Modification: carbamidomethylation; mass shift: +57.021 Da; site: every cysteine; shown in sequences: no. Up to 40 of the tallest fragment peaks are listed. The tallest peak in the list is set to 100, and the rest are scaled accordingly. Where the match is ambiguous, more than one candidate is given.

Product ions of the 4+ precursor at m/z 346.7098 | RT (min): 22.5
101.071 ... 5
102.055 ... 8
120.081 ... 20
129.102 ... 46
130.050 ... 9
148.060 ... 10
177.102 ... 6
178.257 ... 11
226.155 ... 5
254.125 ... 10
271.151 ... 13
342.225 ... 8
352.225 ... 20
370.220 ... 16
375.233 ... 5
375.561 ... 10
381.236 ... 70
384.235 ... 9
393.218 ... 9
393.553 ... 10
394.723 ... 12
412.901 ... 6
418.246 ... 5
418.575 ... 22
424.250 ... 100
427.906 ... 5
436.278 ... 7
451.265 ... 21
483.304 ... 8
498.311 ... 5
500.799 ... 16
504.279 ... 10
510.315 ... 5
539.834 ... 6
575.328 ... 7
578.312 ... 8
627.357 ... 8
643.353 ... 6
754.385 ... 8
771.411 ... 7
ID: LNRVIQRLRSE
Chance of being right: 99%
Also possible: none
Modifications: none
Chemical formula: C58H106N22O17
Matched intensity: 43%
Cleavages seen: 6 of 10
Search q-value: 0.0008
Species: Homo sapiens
Measured neutral mass: 1382.810 Da
Residues the ladder does not order: N2-R3, Q6-R7, L8-S10
Fragment assignments:
101.071  imm(Q)
102.055  imm(E)
130.050  y1-18
148.060  y1
370.220  internal NRV
384.235  b3
394.723  y6^2
424.250  y10^3
451.265  y7^2
483.304  b4
500.799  y8^2
504.279  y4
627.357  y10-17^2
643.353  y5-17
771.411  y6-17

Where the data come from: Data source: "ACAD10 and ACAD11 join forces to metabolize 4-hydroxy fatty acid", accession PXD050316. The sample under study is from Homo sapiens. Enzymatic digestion was performed using Glu-C. Which instrument and fragmentation? Orbitrap Fusion Lumos and HCD.